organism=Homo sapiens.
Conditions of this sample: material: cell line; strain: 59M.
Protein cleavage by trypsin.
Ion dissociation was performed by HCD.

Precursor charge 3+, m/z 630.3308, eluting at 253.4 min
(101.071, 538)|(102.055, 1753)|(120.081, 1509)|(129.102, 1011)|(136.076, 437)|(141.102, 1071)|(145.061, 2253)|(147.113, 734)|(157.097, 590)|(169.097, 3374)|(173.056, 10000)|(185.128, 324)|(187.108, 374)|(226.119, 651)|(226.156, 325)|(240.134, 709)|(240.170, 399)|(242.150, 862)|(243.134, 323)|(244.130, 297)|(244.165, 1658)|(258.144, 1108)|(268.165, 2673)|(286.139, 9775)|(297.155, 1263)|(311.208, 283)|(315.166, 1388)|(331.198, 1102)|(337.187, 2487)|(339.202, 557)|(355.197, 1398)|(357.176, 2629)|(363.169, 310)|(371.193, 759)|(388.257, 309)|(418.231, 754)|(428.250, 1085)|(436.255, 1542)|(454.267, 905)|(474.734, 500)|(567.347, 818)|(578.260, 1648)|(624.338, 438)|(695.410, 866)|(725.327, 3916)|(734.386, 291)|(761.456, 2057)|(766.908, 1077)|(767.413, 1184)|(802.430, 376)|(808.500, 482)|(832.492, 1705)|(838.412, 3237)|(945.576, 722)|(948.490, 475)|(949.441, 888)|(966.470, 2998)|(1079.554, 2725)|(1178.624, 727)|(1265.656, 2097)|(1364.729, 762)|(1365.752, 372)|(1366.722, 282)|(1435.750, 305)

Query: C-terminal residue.
It is lysine (K).

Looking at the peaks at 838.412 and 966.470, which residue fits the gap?
Delta = 128.058; match: glutamine (Q) (residue mass 128.059).

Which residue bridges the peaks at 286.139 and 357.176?
The step is 71.037; alanine (A) has residue mass 71.037 and matches it.

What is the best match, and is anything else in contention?
1. (carb)-ELAPAVSVLQLFC(cam)SSPK (0.99)

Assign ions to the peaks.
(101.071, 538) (imm(Q))|(102.055, 1753) (imm(E))|(120.081, 1509) (imm(F))|(129.102, 1011) (y1-H2O)|(136.076, 437) (?)|(141.102, 1071) (internal AP-CO)|(145.061, 2253) (a1)|(147.113, 734) (y1)|(157.097, 590) (y3-H2O^2)|(169.097, 3374) (internal AP)|(173.056, 10000) (b1)|(185.128, 324) (internal LA)|(187.108, 374) (internal VS)|(226.119, 651) (?)|(226.156, 325) (y2-H2O)|(240.134, 709) (internal APA)|(240.170, 399) (?)|(242.150, 862) (internal LQ)|(243.134, 323) (?)|(244.130, 297) (?)|(244.165, 1658) (y2)|(258.144, 1108) (a2)|(268.165, 2673) (internal PAV)|(286.139, 9775) (b2)|(297.155, 1263) (?)|(311.208, 283) (?)|(315.166, 1388) (?)|(331.198, 1102) (y3)|(337.187, 2487) (?)|(339.202, 557) (internal APAV)|(355.197, 1398) (internal PAVS)|(357.176, 2629) (b3)|(363.169, 310) (y6^2)|(371.193, 759) (?)|(388.257, 309) (?)|(418.231, 754) (y4)|(428.250, 1085) (internal SVLQ)|(436.255, 1542) (?)|(454.267, 905) (internal PAVSV)|(474.734, 500) (y8-H2O^2)|(567.347, 818) (internal PAVSVL)|(578.260, 1648) (y5)|(624.338, 438) (b6)|(695.410, 866) (?)|(725.327, 3916) (y6)|(734.386, 291) (?)|(761.456, 2057) (?)|(766.908, 1077) (y14^2)|(767.413, 1184) (y14^2 M+1)|(802.430, 376) (y15^2)|(808.500, 482) (?)|(832.492, 1705) (?)|(838.412, 3237) (y7)|(945.576, 722) (?)|(948.490, 475) (?)|(949.441, 888) (y8-NH3)|(966.470, 2998) (y8)|(1079.554, 2725) (y9)|(1178.624, 727) (y10)|(1265.656, 2097) (y11)|(1364.729, 762) (y12)|(1365.752, 372) (?)|(1366.722, 282) (?)|(1435.750, 305) (y13)